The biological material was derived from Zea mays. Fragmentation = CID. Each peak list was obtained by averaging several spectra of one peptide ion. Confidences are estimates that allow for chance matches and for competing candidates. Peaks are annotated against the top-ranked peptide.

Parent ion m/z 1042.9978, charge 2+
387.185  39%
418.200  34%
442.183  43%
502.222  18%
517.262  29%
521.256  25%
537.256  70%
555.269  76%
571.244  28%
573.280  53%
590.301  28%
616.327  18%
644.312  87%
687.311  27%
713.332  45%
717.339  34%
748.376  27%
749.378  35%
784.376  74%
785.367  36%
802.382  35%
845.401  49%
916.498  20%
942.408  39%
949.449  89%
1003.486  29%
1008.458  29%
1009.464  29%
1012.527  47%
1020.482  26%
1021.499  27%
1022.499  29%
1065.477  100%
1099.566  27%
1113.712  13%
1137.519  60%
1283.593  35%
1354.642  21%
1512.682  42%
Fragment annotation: {"418.200": "y3", "517.262": "y4", "717.339": "y6", "845.401": "y7", "1008.458": "y8", "1065.477": "y9", "1283.593": "y11", "1354.642": "y12", "1512.682": "y14", "387.185": "b4", "573.280": "b6", "644.312": "b7", "802.382": "b9", "949.449": "b10", "1020.482": "b11", "555.269": "b6-H2O", "713.332": "b8-H2O", "784.376": "b9-H2O", "616.327": "a7", "785.367": "b9-H2O iso1", "1009.464": "y8 iso1", "1021.499": "b11 iso1", "1022.499": "b11 iso2"}
Plausible peptides:
1) DGTISVASAFAGYQEAVQDR (confident)
Modified residues: none | Formula: C89H137N25O33 | Intensity explained: 66%